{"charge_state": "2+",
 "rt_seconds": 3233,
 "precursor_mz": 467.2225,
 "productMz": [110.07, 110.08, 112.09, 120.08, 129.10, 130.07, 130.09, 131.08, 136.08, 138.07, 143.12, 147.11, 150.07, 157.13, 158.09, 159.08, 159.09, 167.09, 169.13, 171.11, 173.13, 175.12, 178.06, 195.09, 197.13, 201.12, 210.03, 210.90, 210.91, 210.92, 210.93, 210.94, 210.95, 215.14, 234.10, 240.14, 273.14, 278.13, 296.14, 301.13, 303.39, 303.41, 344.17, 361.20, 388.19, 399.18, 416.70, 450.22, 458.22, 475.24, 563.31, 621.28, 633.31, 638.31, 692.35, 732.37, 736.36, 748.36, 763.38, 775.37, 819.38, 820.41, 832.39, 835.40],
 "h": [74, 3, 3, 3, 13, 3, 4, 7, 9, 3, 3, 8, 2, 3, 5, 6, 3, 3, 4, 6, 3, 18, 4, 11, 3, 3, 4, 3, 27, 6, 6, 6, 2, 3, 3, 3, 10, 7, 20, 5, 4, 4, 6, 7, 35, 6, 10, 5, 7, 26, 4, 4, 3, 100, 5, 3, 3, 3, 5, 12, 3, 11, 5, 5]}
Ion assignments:
175.12  y1 +R
361.20  y2 +W
475.24  y3 +N
638.31  y4 +Y
775.37  y5 +H
388.19  y5 2+
832.39  y6 +G
416.70  y6 2+
159.08  b2 +TG
296.14  b3 +H
158.09  y1-NH3
344.17  y2-NH3
621.28  y4-NH3
278.13  b3-H2O
131.08  a2
458.22  parent-H2O 2+
167.09  int(GH-CO)
195.09  int(GH)
273.14  int(HY-CO)
301.13  int(HY)
110.07  imm(H)
112.09  imm(R-NH3)
136.08  imm(Y)
159.09  imm(W)
Suggested sequence: TGHYNWR
Confidence in the match: high
Not ruled out: nothing close
Modified residues: none; Error: +5.5 ppm; Explained intensity: 67%; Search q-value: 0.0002; Source protein: Sphingosine-1-phosphate lyase (Sply, Q9V7Y2); Organism: Drosophila melanogaster; Measured neutral mass: 932.430 Da; Order taken from the database: none

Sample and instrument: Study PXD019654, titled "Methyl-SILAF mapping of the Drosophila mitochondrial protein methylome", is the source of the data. Species sampled: Drosophila melanogaster. The proteins were cleaved with trypsin. Note that fragmentation was by HCD.